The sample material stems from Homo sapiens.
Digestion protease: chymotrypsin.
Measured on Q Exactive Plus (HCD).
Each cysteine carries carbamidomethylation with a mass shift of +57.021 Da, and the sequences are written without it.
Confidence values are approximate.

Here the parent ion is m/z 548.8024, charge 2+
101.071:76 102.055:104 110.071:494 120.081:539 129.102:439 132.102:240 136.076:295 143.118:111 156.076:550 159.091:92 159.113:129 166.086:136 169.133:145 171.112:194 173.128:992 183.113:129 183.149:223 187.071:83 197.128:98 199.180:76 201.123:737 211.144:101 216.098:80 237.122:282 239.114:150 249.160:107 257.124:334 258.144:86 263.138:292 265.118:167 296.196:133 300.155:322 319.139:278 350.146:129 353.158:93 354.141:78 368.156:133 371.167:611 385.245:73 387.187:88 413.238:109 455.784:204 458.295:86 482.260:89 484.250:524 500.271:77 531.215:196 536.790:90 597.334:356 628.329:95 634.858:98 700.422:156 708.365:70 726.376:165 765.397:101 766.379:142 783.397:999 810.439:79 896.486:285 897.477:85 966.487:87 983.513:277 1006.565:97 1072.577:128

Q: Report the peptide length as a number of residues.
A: 10 residues.

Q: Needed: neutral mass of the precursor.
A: In daltons, 1095.590, from (m/z − 1.00728) × 2.

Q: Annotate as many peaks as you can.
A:
156.076  y1
257.124  y2
371.167  y3
484.250  y4
597.334  y5
726.376  y6
783.397  y7
896.486  y8
983.513  y9
201.123  b2
500.271  b5
239.114  y2-H2O
353.158  y3-H2O
354.141  y3-NH3
708.365  y6-H2O
966.487  y9-NH3
183.113  b2-H2O
296.196  b3-H2O
482.260  b5-H2O
173.128  a2
143.118  internal IG-CO
171.112  internal IG
187.071  internal GE
216.098  internal NT
258.144  internal SIG
300.155  internal IGE
387.187  internal SIGE
413.238  internal IGEI
102.055  immonium E
110.071  immonium H

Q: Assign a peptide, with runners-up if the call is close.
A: {"ISIGEIINTH": "very strong"}

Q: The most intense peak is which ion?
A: m/z 783.397 is identified as y7, representing the last 7 residues (GEIINTH), charge 1+.

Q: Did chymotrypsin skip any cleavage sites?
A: It has none.

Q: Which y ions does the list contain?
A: y1, y2, y3, y4, y5, y6, y7, y8 and y9.

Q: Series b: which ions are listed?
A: b2 and b5.